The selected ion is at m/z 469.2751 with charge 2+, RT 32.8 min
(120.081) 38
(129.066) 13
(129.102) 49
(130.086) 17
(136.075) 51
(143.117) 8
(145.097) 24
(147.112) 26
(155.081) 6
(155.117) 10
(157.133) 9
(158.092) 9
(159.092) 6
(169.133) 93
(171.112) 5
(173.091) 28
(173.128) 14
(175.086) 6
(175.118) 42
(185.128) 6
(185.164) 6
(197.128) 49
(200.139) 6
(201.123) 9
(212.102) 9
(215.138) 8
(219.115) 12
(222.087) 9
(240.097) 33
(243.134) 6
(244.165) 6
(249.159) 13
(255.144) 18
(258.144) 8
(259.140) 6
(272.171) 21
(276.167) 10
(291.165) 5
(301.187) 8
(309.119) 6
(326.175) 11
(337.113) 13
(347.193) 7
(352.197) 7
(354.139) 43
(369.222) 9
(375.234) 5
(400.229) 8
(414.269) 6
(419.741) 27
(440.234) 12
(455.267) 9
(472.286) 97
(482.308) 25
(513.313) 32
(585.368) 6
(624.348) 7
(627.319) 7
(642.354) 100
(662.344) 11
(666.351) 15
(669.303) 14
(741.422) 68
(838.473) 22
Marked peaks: 158.092 = y1-NH3 | 169.133 = a2 | 175.118 = y1 | 197.128 = b2 | 255.144 = y2-NH3 | 272.171 = y2 | 400.229 = y3 | 419.741 = y7^2 | 513.313 = y4 | 624.348 = y5-H2O | 642.354 = y5 | 741.422 = y6 | 838.473 = y7
Shortlist:
- VPVELQPR, probability 0.99
Modifications: none; Theoretical neutral mass: 936.5393 Da; Precursor error: -3.9 ppm; Matched intensity: 39%; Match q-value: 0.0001; Protein: Protein cramped-like (Cramp1, Q6PG95); Protein's organism: Mus musculus; Neutral mass: 936.536 Da

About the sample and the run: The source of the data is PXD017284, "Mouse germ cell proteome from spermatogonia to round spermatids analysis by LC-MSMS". Source organism: Mus musculus. Sample conditions: material: male germ cells; fraction: fraction 2. Proteolysis was carried out with trypsin. MS2 spectra: HCD, acquired on Q Exactive HF.